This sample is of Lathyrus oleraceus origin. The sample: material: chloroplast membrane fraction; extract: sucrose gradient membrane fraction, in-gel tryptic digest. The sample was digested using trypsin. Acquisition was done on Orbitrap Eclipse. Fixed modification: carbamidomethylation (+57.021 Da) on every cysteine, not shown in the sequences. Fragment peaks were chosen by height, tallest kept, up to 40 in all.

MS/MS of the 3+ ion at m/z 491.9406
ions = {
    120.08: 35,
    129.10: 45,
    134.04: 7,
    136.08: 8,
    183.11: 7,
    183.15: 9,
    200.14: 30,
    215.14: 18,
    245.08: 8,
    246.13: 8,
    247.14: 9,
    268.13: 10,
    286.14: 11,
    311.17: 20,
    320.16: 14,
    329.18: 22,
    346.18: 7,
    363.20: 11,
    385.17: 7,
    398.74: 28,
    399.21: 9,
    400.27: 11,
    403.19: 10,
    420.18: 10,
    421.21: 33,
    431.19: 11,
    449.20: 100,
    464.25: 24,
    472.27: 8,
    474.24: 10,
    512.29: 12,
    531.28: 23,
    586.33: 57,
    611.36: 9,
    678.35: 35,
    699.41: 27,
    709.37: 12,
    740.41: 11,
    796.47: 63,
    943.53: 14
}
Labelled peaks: y3 = 400.27, y5 = 586.33, y6 = 699.41, y7 = 796.47, y7 2+ = 398.74, y8 = 943.53, y8 2+ = 472.27, b5 = 531.28, b6 = 678.35, b9-H2O 2+ = 464.25, internal-VF = 247.14, imm. F = 120.08
Rank 1: KN(deam)STVFPLGEKPR (0.85)
Formula: C66H108N18O20
Mass error: +0.8 ppm
Intensity explained: 42%
Cleavages seen: 5 of 12
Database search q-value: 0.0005
From protein: Uncharacterized protein (KIW84_055685, A0A9D4WZ95)
Protein's organism: Pisum sativum
Precursor neutral mass: 1472.800 Da
Order not shown by the fragments: K1-V5, G9-E10, K11-R13